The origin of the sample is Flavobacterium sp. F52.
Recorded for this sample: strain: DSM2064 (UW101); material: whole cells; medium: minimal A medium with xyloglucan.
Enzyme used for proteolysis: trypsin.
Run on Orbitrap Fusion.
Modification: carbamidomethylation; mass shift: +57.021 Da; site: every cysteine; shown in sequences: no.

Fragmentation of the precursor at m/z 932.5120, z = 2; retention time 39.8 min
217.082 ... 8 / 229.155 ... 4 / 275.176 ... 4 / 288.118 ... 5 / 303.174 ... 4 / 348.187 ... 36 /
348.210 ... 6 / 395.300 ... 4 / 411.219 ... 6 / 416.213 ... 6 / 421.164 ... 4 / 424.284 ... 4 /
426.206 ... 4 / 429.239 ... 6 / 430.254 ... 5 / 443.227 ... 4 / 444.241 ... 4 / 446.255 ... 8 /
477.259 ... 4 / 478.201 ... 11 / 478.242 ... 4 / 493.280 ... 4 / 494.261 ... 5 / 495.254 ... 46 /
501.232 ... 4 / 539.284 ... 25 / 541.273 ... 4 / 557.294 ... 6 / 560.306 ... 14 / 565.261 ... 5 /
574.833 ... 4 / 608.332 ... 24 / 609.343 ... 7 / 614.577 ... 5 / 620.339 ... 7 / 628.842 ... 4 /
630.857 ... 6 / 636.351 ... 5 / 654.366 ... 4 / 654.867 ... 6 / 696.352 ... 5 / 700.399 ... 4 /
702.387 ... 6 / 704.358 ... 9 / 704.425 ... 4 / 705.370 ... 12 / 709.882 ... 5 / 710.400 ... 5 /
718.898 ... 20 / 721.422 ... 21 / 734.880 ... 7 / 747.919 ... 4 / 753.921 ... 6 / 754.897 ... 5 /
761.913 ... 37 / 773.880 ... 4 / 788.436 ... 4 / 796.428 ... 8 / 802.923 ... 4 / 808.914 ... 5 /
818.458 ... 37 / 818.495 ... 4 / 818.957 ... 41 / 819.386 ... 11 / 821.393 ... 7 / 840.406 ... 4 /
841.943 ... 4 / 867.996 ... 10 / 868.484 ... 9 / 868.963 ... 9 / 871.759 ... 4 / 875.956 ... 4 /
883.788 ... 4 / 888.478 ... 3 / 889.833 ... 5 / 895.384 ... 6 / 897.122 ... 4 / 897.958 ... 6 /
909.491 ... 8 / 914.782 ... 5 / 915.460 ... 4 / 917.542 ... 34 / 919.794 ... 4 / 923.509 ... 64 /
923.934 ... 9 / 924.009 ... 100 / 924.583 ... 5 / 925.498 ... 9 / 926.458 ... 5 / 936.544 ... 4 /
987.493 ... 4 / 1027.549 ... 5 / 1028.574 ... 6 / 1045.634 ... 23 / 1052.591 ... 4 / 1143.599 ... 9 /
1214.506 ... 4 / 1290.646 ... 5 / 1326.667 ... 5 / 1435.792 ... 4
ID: EVISQFDKPVLLFSGGK [99%]
Formula: C87H138N20O25
Cleavages seen: 12 of 16
From protein: Sulfate adenylyltransferase subunit 2 (cysD, A0A1G5AV49)
Residues: 20-36
Measured neutral mass: 1863.009 Da
Interpreted peaks: 348.19 is y4; 411.22 is b4-H2O; 495.25 is y5; 539.28 is b5-H2O; 557.29 is b5; 608.33 is y6; 620.34 is b11-NH3²⁺; 628.84 is b11²⁺; 654.37 is y12²⁺; 654.87 is y12²⁺+i; 704.36 is b6; 709.88 is y13-NH3²⁺; 721.42 is y7; 761.91 is y14²⁺; 818.46 is y15²⁺; 818.96 is y15²⁺+i; 819.39 is b7; 868.00 is y16²⁺; 917.54 is y9; 923.51 is precursor-H2O²⁺; 924.01 is precursor-H2O²⁺+i; 1045.63 is y10; 1143.60 is b10; 1435.79 is y13